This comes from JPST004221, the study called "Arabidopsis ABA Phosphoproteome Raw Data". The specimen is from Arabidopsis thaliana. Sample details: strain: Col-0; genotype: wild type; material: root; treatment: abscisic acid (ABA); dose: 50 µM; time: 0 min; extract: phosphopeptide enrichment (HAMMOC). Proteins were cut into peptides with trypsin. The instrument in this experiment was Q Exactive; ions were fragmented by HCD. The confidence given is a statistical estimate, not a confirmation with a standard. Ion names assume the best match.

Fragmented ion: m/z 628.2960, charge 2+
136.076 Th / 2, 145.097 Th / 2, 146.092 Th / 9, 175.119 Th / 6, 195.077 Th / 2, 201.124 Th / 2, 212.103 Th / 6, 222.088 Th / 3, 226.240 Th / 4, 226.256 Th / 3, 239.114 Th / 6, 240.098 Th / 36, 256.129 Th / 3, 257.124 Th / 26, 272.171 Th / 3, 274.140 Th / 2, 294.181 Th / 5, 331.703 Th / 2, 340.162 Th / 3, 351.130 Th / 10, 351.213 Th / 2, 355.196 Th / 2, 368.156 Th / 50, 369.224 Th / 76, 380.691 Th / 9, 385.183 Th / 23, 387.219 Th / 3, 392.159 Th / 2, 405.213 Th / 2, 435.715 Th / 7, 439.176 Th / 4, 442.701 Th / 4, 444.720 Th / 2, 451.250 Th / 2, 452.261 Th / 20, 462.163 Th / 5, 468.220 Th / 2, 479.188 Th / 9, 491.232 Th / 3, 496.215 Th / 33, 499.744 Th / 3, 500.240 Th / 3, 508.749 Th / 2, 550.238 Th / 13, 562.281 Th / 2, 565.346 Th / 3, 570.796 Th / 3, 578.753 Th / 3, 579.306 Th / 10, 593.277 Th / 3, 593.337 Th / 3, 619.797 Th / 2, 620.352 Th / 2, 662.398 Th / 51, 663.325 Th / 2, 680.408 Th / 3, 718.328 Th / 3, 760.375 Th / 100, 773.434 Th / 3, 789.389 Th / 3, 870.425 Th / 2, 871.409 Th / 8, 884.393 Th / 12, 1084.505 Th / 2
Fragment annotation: [(175.119, "y1 +R"), (272.171, "y2 +P"), (369.224, "y3 +P"), (550.238, "y4 +T[Phospho]"), (663.325, "y5 +L"), (760.375, "y6 +P"), (380.691, "y6(2+)"), (444.720, "y7(2+) +Q"), (508.749, "y8(2+) +Q"), (240.098, "b2 +[Gln->pyro-Glu]-QQ"), (368.156, "b3 +Q"), (496.215, "b4 +Q"), (351.213, "y3-H2O"), (452.261, "y4-H3PO4"), (565.346, "y5-H3PO4"), (662.398, "y6-H3PO4"), (331.703, "y6-H3PO4(2+)"), (870.425, "y7-H2O"), (871.409, "y7-NH3"), (435.715, "y7-H2O(2+)"), (499.744, "y8-H2O(2+)"), (500.240, "y8-NH3(2+)"), (222.088, "b2-H2O"), (351.130, "b3-NH3"), (479.188, "b4-NH3"), (789.389, "b7-H3PO4"), (212.103, "a2"), (340.162, "a3"), (468.220, "a4"), (579.306, "precursor-H3PO4(2+)"), (257.124, "internal QQ"), (385.183, "internal QQQ"), (392.159, "internal PLT[Phospho]")]
Proposed peptides:
* [Gln->pyro-Glu]-QQQQPLT[Phospho]PPR (prob. 99%)
PTMs: cyclisation to pyroglutamate on the N-terminus and phosphorylation on T7
Molecular formula: C51H83N16O19P
Explained intensity: 84%
Bond coverage: 8 of 9
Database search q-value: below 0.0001
Source protein: Putative extensin (At2g46630, Q9ZNU3)
Organism: Arabidopsis thaliana
Neutral mass: 1254.577 Da
Order not fixed by the main ion series: Q1-Q2